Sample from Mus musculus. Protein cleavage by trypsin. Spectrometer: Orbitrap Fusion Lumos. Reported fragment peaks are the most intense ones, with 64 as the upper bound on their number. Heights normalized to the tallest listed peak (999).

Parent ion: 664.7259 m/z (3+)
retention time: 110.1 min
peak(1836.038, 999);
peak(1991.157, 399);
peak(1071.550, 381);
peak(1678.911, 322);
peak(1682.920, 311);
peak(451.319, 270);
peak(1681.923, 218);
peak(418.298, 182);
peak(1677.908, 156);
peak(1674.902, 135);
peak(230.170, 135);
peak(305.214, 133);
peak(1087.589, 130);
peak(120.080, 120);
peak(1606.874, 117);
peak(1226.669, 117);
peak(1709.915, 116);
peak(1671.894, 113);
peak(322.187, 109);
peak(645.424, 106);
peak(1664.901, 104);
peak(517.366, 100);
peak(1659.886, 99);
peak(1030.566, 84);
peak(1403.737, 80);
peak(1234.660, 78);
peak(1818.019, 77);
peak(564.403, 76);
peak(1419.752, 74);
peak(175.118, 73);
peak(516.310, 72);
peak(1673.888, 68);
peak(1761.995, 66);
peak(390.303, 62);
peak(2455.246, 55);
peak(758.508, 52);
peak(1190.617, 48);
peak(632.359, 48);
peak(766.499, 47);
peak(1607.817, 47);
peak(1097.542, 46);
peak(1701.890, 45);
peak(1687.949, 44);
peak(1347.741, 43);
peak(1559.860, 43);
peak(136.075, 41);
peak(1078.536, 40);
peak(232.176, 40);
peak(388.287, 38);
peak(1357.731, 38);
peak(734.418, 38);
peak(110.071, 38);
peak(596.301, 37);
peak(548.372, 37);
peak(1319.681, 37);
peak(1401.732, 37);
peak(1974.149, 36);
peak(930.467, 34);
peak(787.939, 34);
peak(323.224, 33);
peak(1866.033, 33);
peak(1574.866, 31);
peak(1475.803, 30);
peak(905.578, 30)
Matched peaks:
451.319	y1 +K[+304.2071]
564.403	y2 +L
766.499	y4 +TT
1087.589	y7 +PSD[+21.9819]
1234.660	y8 +F
1347.741	y9 +L
1475.803	y10 +Q
1574.866	y11 +V
787.939	y11^2
418.298	b1 +[+304.2071]-L
517.366	b2 +V
645.424	b3 +Q
758.508	b4 +L
905.578	b5 +F
1226.669	b8 +PSD[+21.9819]
390.303	a1
120.080	imm(F)
305.214	intact tag
Candidates, best first:
#1 [+304.2071]-LVQLFPSDTTLK[+304.2071], carrying a sodium ion in place of a proton (+21.982 Da) at an undetermined site | good
From protein: Aspartyl/asparaginyl beta-hydroxylase (Asph, Q8BSY0)
Protein positions: 429-440
Protein's organism: Mus musculus
Measured neutral mass: 1991.156 Da